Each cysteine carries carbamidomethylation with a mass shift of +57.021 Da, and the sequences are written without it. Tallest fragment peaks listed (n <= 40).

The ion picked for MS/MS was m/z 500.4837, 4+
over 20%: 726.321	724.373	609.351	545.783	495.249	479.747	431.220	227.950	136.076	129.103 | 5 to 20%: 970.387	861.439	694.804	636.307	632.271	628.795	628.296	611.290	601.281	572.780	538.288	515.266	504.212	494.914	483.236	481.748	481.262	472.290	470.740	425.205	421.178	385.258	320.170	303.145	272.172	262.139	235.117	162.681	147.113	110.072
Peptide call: YRYQDEDAPHDHSLPR (high, 99%)
Modifications: none
Backbone bonds with an ion: 13 of 15
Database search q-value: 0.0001
Protein match: Disks large homolog 2 isoform X3 (Dlg2, A0AAX6Q5V1)
Taxon: Heterocephalus glaber
Matched peaks:
136.076	imm(Y)
479.747	y8^2+
431.220	y7^2+
724.373	y6
609.351	y5
726.321	b5
303.145	b2-NH3
272.172	y2
472.290	y4
515.266	y9^2+
611.290	b4
628.795	y11-NH3^2+
628.296	y11-H2O^2+
483.236	b3
425.205	y11^3+
110.072	imm(H)
970.387	b7
470.740	y8-H2O^2+
572.780	y10^2+
235.117	internal PH
861.439	y7
694.804	y12^2+
320.170	b2
385.258	y3

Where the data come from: Species in the dataset: Mus musculus and Heterocephalus glaber. Sample conditions: extract: in-gel tryptic digest. Peptides were generated by digestion with trypsin. Mass spectrometer: Orbitrap Exploris 480. Fragmentation method: HCD.